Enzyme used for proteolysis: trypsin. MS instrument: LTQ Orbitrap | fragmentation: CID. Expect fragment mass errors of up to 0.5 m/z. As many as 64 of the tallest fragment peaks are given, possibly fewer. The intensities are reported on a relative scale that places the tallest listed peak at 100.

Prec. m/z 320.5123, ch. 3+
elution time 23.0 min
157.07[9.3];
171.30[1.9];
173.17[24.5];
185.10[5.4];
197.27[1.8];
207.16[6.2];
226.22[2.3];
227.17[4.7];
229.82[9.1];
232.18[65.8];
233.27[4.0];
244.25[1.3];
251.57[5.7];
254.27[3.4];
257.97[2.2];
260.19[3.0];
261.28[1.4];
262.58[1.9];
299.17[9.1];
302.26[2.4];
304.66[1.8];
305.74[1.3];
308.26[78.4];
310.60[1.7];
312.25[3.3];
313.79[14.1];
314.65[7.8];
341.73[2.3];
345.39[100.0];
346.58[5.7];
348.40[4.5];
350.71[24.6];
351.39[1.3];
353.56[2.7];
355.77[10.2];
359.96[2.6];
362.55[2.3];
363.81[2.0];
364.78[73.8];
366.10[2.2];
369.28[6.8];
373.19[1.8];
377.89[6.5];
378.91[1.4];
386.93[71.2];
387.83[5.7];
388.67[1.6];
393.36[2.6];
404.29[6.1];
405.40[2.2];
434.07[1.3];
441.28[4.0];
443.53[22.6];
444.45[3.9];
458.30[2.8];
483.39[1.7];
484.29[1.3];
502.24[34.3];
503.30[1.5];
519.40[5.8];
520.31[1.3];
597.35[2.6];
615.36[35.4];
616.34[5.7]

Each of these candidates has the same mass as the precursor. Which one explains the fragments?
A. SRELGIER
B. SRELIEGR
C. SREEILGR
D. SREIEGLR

Candidate C, SREEILGR.

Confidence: secure
Peak annotations: 345.39 y3; 308.26 b5++; 364.78 b6++; 232.18 y2; 615.36 b5; 502.24 b4; 173.17 y3++; 355.77 b6-H2O++; 157.07 y1-H2O; 299.17 b5-H2O++; 229.82 y4++; 616.34 b5 isotope; 458.30 y4; 226.22 b2-H2O; 503.30 b4 isotope